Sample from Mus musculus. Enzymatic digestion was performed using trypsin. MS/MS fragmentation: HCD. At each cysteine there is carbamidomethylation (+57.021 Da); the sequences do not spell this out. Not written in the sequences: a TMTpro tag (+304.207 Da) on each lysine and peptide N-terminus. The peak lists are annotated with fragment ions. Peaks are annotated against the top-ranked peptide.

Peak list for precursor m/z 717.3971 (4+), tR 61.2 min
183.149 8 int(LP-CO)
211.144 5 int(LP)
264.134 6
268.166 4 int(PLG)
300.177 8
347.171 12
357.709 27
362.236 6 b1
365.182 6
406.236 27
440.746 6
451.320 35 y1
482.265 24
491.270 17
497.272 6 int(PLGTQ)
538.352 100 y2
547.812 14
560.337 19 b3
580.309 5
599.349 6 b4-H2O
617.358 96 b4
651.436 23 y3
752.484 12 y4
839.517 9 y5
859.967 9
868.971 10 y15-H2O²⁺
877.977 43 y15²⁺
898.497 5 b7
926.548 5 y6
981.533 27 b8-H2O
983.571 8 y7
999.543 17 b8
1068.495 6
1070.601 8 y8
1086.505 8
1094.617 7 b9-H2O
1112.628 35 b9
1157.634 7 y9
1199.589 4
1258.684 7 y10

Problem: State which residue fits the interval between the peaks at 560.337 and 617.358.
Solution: Observed difference: 57.021. Matching residue: glycine (G). Residue mass: 57.021.

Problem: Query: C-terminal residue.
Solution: K (lysine).

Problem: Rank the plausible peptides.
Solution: GPTGPPSTLPLGTQTSSGSSTLSK
Match probability: 99%

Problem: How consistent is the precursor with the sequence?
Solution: m/z calculated: 717.3968. Resulting error: +0.4 ppm.